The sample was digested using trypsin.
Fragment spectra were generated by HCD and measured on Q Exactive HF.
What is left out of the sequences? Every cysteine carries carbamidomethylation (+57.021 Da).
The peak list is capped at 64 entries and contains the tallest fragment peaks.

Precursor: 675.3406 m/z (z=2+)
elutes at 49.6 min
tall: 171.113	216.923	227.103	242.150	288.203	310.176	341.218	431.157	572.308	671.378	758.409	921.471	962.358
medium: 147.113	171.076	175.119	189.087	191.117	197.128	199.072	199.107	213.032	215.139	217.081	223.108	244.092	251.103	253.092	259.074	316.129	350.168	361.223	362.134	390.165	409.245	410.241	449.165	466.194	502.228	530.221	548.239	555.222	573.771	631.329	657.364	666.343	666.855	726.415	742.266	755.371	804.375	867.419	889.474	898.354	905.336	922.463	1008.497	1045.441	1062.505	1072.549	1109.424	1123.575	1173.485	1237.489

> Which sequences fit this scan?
{"PEYAYGLAGSPPK": 0.99}

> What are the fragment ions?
{"147.113": "y1", "199.107": "a2", "227.103": "b2", "341.218": "y3", "390.165": "b3", "410.241": "y4-H2O", "666.343": "prec-H2O++", "726.415": "y8", "889.474": "y9", "1123.575": "y11"}

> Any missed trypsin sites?
No, none.

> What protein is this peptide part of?
Peptidyl-prolyl cis-trans isomerase FKBP4 (FKBP4, Q9TRY0), residues 109 to 121.

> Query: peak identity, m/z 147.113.
Peak at m/z 147.113, assigned y1: the last residue (K), charge 1+.

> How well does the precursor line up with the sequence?
Taking 675.3404 as the calculated m/z, the error equals +0.2 ppm.